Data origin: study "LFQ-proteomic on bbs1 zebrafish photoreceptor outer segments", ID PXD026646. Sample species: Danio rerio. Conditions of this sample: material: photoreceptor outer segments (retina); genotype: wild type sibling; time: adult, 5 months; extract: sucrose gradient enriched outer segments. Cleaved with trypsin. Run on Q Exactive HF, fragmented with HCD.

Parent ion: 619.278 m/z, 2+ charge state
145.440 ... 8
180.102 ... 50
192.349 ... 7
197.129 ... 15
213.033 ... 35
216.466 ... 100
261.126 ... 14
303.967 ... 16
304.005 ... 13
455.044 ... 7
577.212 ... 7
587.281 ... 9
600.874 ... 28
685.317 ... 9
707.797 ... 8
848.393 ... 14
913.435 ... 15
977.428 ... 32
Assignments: 685.317 is y5; 848.393 is y6 +Y; 977.428 is y7 +E; 261.126 is b2 +LM[Oxidation]; 913.435 is y7-64; 197.129 is b2-64; 587.281 is precursor-64^2+
Candidate: LM[Oxidation]EYYEM[Oxidation]VK
Chance of being right: 0.90
PTMs: oxidation on M2 and oxidation on M7
Matched intensity: 28%
Bond coverage: 3 of 8
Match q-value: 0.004
Protein match: Glutathione S-transferase rho (gstr, Q1L907)
Precursor neutral mass: 1236.541 Da
Order taken from the database: L1-M2, Y5-K9